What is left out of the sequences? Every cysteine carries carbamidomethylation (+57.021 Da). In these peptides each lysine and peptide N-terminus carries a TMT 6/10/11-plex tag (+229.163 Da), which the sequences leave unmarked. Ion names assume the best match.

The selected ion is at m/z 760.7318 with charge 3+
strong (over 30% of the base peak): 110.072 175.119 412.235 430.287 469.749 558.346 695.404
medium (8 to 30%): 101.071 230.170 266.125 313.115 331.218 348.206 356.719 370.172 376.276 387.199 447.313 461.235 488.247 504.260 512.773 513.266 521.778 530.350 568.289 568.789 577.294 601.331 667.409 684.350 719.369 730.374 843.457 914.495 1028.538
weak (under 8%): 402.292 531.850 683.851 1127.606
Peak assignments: 175.119 -> y1, 387.199 -> y3, 488.247 -> y4, 601.331 -> y5, 730.374 -> y6, 843.457 -> y7, 914.495 -> y8, 1028.538 -> y9, 1127.606 -> y10, 331.218 -> b1, 430.287 -> b2, 558.346 -> b3, 695.404 -> b4, 348.206 -> b4++, 412.235 -> b5++, 469.749 -> b6++, 513.266 -> b7++, 577.294 -> b8++, 683.851 -> b10++, 719.369 -> b11++, 370.172 -> y3-NH3, 461.235 -> b6-NH3++, 504.260 -> b7-H2O++, 568.289 -> b8-H2O++, 402.292 -> a2, 530.350 -> a3, 667.409 -> a4, 266.125 -> int(QH), 101.071 -> immonium Q, 110.072 -> immonium H, 230.170 -> cleaved tag, 568.789 -> b8-H2O++ isotope, 684.350 -> b10++ isotope
Proposed peptide: TVQHQDSQVNALEITPDR (99%)
Mods: only the fixed ones
Mass error: +1.2 ppm
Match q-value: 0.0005
Protein: Target of rapamycin complex subunit LST8 (Mlst8, Q9DCJ1)
Residues: 37-54
Precursor neutral mass: 2279.174 Da

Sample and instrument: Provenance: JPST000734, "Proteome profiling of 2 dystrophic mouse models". The sample material stems from Mus musculus. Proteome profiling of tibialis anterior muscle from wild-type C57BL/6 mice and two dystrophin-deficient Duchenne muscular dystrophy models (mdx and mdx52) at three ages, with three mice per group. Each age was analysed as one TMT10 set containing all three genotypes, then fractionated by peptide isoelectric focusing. The peptides result from digestion with trypsin. Recorded with HCD fragmentation (instrument: Q Exactive).